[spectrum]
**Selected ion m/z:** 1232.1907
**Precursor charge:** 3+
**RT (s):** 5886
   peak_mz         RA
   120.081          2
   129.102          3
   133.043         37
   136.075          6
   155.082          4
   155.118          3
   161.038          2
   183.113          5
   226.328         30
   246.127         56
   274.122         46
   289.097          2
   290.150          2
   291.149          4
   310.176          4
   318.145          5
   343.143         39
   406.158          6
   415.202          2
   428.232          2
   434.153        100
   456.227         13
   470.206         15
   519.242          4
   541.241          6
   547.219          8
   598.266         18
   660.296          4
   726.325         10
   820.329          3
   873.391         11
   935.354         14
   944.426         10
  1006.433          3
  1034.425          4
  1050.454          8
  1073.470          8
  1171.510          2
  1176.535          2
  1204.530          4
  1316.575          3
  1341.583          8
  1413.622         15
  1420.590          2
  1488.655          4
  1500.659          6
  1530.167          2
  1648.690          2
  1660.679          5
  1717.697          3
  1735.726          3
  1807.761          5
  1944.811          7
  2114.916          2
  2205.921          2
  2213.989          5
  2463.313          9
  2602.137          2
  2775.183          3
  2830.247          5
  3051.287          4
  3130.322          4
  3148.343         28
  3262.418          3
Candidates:
1. C(cam)LC(cam)LPGYGGDLC(cam)DVGLHFC(cam)SPGWEAFQGAC(cam)YK - confident
Formula: C162H232N42O48S5; Monoisotopic mass: 3693.5608 Da; Share of listed intensity explained: 68%; Source protein: Brevican core protein (Bcan, A6J642); Residues: 646-677; Organism: Rattus norvegicus; Order not fixed by the main ion series: C1-L2, G6-D10, L11-D13, G15-L16, G22-W23, Y31-K32
Fragment matches:
b3: 434.153
a2: 246.127
b2: 274.122
a1: 133.043
y28: 3148.343
y5: 598.266
y3: 470.206
y12: 1413.622
y7: 873.391
y8: 944.426
y6: 726.325
y9: 1073.470
y16: 1944.811
y4: 541.241
a3: 406.158
imm(Y): 136.075
y13: 1500.659
y14: 1660.679
y19: 2213.989
y15: 1807.761
int PGY: 318.145
y28-18: 3130.322
y2: 310.176
y27: 3051.287
int PG: 155.082
y1-18: 129.102
y11: 1316.575
y18: 2114.916
y22: 2602.137
imm(F): 120.081
int GAC(cam): 289.097

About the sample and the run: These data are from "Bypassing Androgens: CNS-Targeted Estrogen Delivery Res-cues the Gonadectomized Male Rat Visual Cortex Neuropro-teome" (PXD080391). The biological source of the sample is Rattus norvegicus. The study asks how androgen deprivation by orchiectomy changes the visual cortex proteome of male Brown Norway rats. It also tests whether brain-targeted estradiol delivery from DHED prodrug eye drops reverses these changes. The discovery comparison is intact (naive) versus orchiectomized rats, n=5 each; a second set compares orchiectomized rats given DHED or vehicle eye drops for 21 days. Sample details: strain: Brown Norway; material: visual cortex; treatment: orchiectomy. Protease used: trypsin. Instrument for these spectra: Orbitrap Exploris 480.